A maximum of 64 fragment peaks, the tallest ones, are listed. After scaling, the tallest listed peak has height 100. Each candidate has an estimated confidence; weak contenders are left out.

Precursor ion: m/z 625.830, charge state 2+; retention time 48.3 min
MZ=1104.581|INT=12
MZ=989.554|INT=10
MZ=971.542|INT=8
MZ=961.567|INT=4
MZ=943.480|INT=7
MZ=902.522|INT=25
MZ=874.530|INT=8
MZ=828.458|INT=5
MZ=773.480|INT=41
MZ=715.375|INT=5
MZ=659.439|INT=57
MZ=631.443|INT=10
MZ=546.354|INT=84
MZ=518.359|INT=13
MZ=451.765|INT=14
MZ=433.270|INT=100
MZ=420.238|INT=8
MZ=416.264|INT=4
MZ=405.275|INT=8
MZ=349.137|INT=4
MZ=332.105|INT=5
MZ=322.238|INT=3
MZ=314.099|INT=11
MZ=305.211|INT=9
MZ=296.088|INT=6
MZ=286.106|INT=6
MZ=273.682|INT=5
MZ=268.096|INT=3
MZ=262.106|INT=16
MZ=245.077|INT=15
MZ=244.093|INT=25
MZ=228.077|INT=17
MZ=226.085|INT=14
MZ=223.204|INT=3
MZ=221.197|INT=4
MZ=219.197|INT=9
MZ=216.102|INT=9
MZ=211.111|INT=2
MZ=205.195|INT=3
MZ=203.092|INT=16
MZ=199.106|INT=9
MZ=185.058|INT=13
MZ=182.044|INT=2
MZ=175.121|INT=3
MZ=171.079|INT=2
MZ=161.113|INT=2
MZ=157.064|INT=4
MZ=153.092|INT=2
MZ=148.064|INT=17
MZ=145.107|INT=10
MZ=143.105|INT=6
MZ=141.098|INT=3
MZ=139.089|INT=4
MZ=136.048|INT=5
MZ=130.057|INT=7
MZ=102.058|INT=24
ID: [iTRAQ8plex]-QLLNESNE
Confidence in the match: 0.99
Chemical formula: C45[13C]7H87N14[15N]O20
Backbone bonds with an ion: 6 of 7
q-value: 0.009
Observed mass: 1249.645 Da
Specificity: one end was not made by the enzyme
Annotated peaks:
MZ=1104.581|INT=12 none
MZ=989.554|INT=10 b6
MZ=971.542|INT=8 b6-H2O
MZ=961.567|INT=4 none
MZ=943.480|INT=7 none
MZ=902.522|INT=25 b5
MZ=874.530|INT=8 a5
MZ=828.458|INT=5 none
MZ=773.480|INT=41 b4
MZ=715.375|INT=5 none
MZ=659.439|INT=57 b3
MZ=631.443|INT=10 a3
MZ=546.354|INT=84 b2
MZ=518.359|INT=13 a2
MZ=451.765|INT=14 none
MZ=433.270|INT=100 b1
MZ=420.238|INT=8 none
MZ=416.264|INT=4 none
MZ=405.275|INT=8 a1
MZ=349.137|INT=4 y3
MZ=332.105|INT=5 y3-NH3
MZ=322.238|INT=3 none
MZ=314.099|INT=11 none
MZ=305.211|INT=9 tag ion
MZ=296.088|INT=6 none
MZ=286.106|INT=6 none
MZ=273.682|INT=5 none
MZ=268.096|INT=3 none
MZ=262.106|INT=16 y2
MZ=245.077|INT=15 y2-NH3
MZ=244.093|INT=25 y2-H2O
MZ=228.077|INT=17 none
MZ=226.085|INT=14 none
MZ=223.204|INT=3 none
MZ=221.197|INT=4 none
MZ=219.197|INT=9 none
MZ=216.102|INT=9 none
MZ=211.111|INT=2 none
MZ=205.195|INT=3 none
MZ=203.092|INT=16 none
MZ=199.106|INT=9 none
MZ=185.058|INT=13 none
MZ=182.044|INT=2 none
MZ=175.121|INT=3 none
MZ=171.079|INT=2 none
MZ=161.113|INT=2 none
MZ=157.064|INT=4 none
MZ=153.092|INT=2 none
MZ=148.064|INT=17 none
MZ=145.107|INT=10 none
MZ=143.105|INT=6 none
MZ=141.098|INT=3 none
MZ=139.089|INT=4 none
MZ=136.048|INT=5 none
MZ=130.057|INT=7 none
MZ=102.058|INT=24 none

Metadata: Species listed for the study: Lupinus albus and Lupinus mutabilis. The sample: material: embryonic axes; time: 96 h in vitro culture; medium: Heller medium. Peptides were produced with trypsin as the protease. Source instrument: Q Exactive.